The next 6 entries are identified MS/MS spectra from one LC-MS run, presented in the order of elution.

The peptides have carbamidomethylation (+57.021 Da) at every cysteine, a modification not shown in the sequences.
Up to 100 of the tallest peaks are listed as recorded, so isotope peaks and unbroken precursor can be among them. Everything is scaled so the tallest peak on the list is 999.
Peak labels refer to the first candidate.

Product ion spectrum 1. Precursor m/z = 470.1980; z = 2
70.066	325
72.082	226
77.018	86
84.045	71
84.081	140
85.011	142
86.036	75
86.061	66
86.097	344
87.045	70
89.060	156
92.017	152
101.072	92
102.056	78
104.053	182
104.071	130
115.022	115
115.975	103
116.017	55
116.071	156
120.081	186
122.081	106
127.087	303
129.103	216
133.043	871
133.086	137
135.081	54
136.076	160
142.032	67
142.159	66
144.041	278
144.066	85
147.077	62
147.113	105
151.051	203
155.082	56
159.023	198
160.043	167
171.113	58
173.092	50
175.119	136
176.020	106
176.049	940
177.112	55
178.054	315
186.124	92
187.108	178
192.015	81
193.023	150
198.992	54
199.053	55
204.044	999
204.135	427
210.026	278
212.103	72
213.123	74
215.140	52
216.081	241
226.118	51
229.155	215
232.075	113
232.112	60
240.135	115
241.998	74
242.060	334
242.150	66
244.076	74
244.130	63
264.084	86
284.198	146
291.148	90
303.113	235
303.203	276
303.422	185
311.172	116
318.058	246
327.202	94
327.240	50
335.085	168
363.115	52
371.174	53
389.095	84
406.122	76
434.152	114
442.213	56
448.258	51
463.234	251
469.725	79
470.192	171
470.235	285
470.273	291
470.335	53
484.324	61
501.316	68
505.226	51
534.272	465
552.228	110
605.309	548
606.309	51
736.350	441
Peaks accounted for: 72.082 imm V, 84.081 imm K-17, 104.053 imm M, 129.103 y1-18, 133.043 imm C(cam), 147.113 y1, 176.049 a1, 186.124 y2-18, 187.108 y2-17, 204.044 b1, 204.135 y2, 303.113 int(AAC), 303.203 y3, 335.085 b2, 406.122 b3, 434.152 int(MAAC), 463.234 y4, 534.272 y5, 605.309 y6, 606.309 y6+i, 736.350 y7
Best candidate: [Carbamyl]-CMAACVGK (very likely, 90%)
Precursor error: +4.5 ppm

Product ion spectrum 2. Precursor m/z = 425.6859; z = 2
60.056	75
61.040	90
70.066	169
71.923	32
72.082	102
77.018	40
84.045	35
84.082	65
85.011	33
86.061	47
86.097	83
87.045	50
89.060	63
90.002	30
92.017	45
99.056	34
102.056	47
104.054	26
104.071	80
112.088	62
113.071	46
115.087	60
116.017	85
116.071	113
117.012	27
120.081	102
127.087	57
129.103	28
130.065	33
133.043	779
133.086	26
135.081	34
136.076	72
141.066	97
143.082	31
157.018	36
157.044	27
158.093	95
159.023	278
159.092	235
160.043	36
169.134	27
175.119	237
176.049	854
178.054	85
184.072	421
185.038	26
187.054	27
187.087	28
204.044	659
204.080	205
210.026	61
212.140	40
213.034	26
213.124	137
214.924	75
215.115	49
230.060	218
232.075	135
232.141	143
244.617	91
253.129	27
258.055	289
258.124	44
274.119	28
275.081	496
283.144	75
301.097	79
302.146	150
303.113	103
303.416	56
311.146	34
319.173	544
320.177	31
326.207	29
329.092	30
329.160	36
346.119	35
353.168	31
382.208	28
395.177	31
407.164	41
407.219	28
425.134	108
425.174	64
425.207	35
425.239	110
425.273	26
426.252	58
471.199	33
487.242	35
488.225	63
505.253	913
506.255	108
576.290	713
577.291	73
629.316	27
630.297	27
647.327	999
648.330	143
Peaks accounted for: 112.088 imm R-17, 115.087 int(AA-28), 133.043 imm C(cam), 143.082 int(AA), 158.093 y1-17, 159.092 imm W, 175.119 y1, 176.049 a1, 204.044 b1, 215.115 y2-17, 232.141 y2, 244.617 y4-17^2, 253.129 y4^2, 258.124 int(AW), 274.119 int(WS), 275.081 b2, 302.146 y3-17, 319.173 y3, 320.177 y3+i, 329.160 int(AAW), 346.119 b3, 487.242 y4-18, 488.225 y4-17, 505.253 y4, 506.255 y4+i, 576.290 y5, 577.291 y5+i, 629.316 y6-18, 630.297 y6-17, 647.327 y6, 648.330 y6+i
Best candidate: [Carbamyl]-CAAWSGR (very likely, 90%)
Precursor error: +2.4 ppm

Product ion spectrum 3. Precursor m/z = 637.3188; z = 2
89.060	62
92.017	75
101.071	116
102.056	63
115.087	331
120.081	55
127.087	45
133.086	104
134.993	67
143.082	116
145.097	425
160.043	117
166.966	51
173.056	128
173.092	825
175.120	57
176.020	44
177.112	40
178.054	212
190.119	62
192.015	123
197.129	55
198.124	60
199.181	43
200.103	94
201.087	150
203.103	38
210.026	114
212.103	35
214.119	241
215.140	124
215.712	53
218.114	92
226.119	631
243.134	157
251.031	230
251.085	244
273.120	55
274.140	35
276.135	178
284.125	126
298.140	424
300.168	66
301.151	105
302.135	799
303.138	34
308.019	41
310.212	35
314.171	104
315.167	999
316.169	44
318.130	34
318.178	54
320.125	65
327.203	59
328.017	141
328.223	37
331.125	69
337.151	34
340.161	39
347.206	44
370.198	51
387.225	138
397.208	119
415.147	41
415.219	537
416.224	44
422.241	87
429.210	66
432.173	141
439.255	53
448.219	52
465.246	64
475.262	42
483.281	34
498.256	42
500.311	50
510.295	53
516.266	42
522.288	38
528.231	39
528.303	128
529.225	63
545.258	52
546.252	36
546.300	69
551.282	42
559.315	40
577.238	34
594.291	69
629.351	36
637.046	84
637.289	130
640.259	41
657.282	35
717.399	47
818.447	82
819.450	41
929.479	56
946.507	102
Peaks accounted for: 101.071 imm Q, 102.056 imm E, 145.097 a2, 173.092 b2, 197.129 int(IT-18), 198.124 int(PQ-28), 200.103 y2-18, 201.087 y2-17, 203.103 int(TT), 212.103 int(NP), 215.140 int(IT), 218.114 y2, 226.119 int(PQ), 243.134 int(EL), 274.140 a3, 284.125 b3-18, 298.140 y3-17, 302.135 b3, 303.138 b3+i, 310.212 int(LIT-18), 314.171 int(AEL), 315.167 y3, 316.169 y3+i, 318.130 int(TTD), 328.223 int(LIT), 331.125 int(TDN), 340.161 int(NPQ), 387.225 a4, 397.208 b4-18, 415.219 b4, 416.224 b4+i, 429.210 y4, 432.173 int(TTDN), 500.311 a5, 510.295 b5-18, 528.303 b5, 629.351 b6
Best candidate: TAELITTDNPQA (near certain, 99%)
Precursor error: +2.6 ppm

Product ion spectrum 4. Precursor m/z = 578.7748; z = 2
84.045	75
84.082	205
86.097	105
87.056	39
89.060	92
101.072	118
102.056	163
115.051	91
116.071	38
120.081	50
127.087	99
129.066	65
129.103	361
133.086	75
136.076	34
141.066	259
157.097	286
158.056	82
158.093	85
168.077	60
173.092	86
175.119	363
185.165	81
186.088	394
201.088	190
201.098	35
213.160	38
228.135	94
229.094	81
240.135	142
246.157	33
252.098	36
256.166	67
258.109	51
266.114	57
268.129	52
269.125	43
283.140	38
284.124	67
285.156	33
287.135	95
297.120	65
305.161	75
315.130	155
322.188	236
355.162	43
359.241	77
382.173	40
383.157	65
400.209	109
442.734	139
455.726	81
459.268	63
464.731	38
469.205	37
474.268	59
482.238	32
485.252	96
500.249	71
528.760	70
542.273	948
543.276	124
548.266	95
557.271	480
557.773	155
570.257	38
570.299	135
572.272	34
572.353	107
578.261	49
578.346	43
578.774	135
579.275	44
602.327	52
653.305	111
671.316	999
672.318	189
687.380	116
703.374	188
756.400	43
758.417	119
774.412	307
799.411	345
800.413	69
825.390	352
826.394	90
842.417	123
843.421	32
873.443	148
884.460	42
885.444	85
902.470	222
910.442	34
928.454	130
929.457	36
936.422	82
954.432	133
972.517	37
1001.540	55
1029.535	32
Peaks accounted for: 84.045 imm E-18, 84.082 imm K-17, 102.056 imm E, 120.081 imm F, 136.076 imm Y, 158.056 b2, 158.093 y1-17, 175.119 y1, 201.098 a3, 229.094 b3, 258.109 int(GAE), 305.161 y2-17, 322.188 y2, 400.209 y6^2, 455.726 y7-18^2, 464.731 y7^2, 469.205 b5-17, 485.252 y3, 500.249 y8^2, 528.760 y9^2, 542.273 y4, 543.276 y4+i, 570.257 precursor-17^2, 578.774 precursor^2, 579.275 precursor^2+i, 653.305 y5-18, 671.316 y5, 672.318 y5+i, 799.411 y6, 800.413 y6+i, 910.442 y7-18, 928.454 y7, 929.457 y7+i
Best candidate: [Carbamyl]-GGAEKEGYFR (very likely, 90%)
Precursor error: +3.6 ppm

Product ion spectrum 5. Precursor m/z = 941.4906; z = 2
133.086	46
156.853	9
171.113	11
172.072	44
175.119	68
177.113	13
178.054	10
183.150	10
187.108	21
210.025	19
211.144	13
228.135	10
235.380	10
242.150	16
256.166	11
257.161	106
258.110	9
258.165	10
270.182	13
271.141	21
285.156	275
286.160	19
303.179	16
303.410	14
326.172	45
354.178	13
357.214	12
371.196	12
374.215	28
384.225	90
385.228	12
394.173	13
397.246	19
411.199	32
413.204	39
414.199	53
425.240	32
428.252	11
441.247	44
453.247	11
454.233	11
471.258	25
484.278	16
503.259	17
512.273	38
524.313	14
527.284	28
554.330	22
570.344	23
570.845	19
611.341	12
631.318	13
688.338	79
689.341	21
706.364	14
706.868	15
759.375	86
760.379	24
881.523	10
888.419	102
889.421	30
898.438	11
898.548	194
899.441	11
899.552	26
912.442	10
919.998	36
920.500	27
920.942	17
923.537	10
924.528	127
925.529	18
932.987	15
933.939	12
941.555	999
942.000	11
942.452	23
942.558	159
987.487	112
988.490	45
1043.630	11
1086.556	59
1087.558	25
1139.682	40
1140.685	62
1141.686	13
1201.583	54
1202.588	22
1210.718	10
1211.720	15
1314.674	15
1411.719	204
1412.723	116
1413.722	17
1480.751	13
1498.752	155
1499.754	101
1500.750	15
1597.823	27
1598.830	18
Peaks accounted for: 171.113 int(GL), 172.072 b2, 175.119 y1, 183.150 int(PL-28), 187.108 int(VS), 211.144 int(PL), 257.161 a3, 258.110 int(QE), 258.165 a3+i, 270.182 int(GLV), 285.156 b3, 286.160 b3+i, 303.179 y2, 326.172 int(PLD), 357.214 int(GLVS), 374.215 y3, 384.225 b4, 385.228 b4+i, 397.246 int(LVSP), 413.204 int(SPLD), 425.240 int(PLDV), 453.247 b5-18, 471.258 b5, 503.259 y4, 524.313 int(PLDVV), 631.318 y5, 688.338 y6, 689.341 y6+i, 706.364 y13^2, 706.868 y13^2+i, 759.375 y7, 760.379 y7+i, 888.419 y8, 889.421 y8+i, 987.487 y9, 988.490 y9+i, 1086.556 y10, 1087.558 y10+i, 1201.583 y11, 1202.588 y11+i, 1314.674 y12, 1411.719 y13, 1412.723 y13+i, 1413.722 y13+2i, 1480.751 y14-18, 1498.752 y14, 1499.754 y14+i, 1500.750 y14+2i, 1597.823 y15, 1598.830 y15+i
Best candidate: [Carbamyl]-AGLVSPLDVVEAGQEAQR (very likely, 85%); alternatively none of these (long shot, 15%)
Precursor error: +4.0 ppm

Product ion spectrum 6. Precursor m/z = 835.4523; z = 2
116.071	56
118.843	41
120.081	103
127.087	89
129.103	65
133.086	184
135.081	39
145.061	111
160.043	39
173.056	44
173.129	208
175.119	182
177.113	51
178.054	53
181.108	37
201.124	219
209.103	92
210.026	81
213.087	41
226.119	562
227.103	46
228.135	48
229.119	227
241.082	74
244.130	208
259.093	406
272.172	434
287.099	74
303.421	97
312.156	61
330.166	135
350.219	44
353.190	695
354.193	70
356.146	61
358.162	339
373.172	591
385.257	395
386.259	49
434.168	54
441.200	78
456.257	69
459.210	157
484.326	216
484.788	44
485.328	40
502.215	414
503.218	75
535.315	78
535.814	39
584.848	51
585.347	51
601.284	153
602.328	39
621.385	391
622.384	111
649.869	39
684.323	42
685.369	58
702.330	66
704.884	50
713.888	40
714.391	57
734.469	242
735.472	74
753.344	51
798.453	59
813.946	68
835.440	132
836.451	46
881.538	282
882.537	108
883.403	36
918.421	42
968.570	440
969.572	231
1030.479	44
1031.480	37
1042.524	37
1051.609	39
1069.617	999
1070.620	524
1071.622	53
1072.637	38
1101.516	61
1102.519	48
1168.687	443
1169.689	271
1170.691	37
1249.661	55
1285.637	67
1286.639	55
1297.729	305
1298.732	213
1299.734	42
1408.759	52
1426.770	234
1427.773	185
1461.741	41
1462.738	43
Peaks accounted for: 120.081 imm F, 145.061 b1, 173.129 int(VT-28), 175.119 y1, 201.124 int(VT), 226.119 b2-18, 229.119 int(VE), 241.082 int(EE-18), 244.130 b2, 259.093 int(EE), 272.172 y2, 312.156 int(EVT-18), 330.166 int(EVT), 350.219 int(LHV), 358.162 int(VEE), 373.172 b3, 385.257 y3, 386.259 y3+i, 459.210 int(EEVT), 484.326 y4, 484.788 y8^2, 485.328 y4+i, 502.215 b4, 503.218 b4+i, 535.315 y9^2, 535.814 y9^2+i, 584.848 y10^2, 585.347 y10^2+i, 601.284 b5, 621.385 y5, 622.384 y5+i, 684.323 b6-18, 702.330 b6, 704.884 y12-18^2, 713.888 y12^2, 714.391 y12^2+i, 734.469 y6, 735.472 y6+i, 881.538 y7, 882.537 y7+i, 918.421 b8-18, 968.570 y8, 969.572 y8+i, 1051.609 y9-18, 1069.617 y9, 1070.620 y9+i, 1071.622 y9+2i, 1168.687 y10, 1169.689 y10+i, 1170.691 y10+2i, 1285.637 b11, 1286.639 b11+i, 1297.729 y11, 1298.732 y11+i, 1299.734 y11+2i, 1408.759 y12-18, 1426.770 y12, 1427.773 y12+i
Best candidate: [Carbamyl]-TVEEVTSFLHVLPR (very likely, 90%)
Precursor error: +3.9 ppm

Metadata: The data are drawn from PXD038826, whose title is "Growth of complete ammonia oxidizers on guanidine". organism=Candidatus Nitrospira inopinata. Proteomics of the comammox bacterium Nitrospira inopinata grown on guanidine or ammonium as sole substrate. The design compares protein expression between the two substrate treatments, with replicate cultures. Cells lysed in urea/thiourea, reduced with DTT, alkylated with iodoacetamide, trypsin digested, desalted on C18 ZipTips; nanoLC-MS on Q Exactive HF, Orbitrap MS 350-1550 m/z at 120,000 resolution. Cleavage enzyme: trypsin. Mass spectrometer: Q Exactive HF. Fragmentation method: HCD.